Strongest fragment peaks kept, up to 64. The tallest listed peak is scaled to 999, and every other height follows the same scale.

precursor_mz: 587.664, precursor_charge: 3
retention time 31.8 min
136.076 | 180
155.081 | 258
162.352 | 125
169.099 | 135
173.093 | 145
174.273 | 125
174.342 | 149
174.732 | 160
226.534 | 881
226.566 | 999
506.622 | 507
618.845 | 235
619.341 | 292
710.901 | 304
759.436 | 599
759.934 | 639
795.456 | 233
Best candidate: ATAPALHTLEISQRPR
Probability correct: 0.90
Mods: none; Chemical formula: C76H129N25O23; Monoisotopic mass: 1759.9693 Da; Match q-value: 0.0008; Observed mass: 1759.970 Da
Labelled peaks: b2-H2O 155.081, b2 173.093, y13^3+ 506.622, y10^2+ 618.845, y10^2+ isotope 619.341, y12^2+ 710.901, y13^2+ 759.436, y13^2+ isotope 759.934

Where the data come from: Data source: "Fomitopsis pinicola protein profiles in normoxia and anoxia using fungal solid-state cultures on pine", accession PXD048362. Sample organism: Fomitopsis pinicola. Cleaved with trypsin. Spectra from Orbitrap Exploris 480.